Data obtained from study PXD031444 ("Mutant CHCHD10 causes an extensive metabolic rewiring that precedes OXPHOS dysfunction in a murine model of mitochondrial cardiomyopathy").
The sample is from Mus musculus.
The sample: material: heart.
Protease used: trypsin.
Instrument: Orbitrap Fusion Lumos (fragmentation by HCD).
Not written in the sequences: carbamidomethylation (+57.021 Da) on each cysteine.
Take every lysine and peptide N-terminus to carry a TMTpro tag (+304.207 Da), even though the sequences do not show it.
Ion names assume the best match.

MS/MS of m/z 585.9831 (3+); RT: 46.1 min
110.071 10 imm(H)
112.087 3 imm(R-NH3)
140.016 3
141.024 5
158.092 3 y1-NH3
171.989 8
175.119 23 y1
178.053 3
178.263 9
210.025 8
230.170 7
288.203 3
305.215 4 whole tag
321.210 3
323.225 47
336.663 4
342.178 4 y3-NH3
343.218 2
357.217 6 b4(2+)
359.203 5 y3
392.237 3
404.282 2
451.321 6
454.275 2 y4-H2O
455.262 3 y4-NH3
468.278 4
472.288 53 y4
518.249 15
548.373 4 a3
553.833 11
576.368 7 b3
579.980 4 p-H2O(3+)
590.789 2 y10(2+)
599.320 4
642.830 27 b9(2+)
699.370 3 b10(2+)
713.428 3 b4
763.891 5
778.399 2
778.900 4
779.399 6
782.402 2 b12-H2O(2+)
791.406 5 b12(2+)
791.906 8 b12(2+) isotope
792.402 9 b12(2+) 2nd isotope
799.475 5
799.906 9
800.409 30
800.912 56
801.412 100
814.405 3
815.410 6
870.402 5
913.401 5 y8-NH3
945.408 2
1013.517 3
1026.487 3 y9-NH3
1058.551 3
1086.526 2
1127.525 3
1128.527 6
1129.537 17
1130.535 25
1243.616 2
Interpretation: GITHIGYTDLPSR with a sodium ion in place of a proton (+21.982 Da); the site is not settled
Confidence: possible, 40%
Neutral mass: 1754.927 Da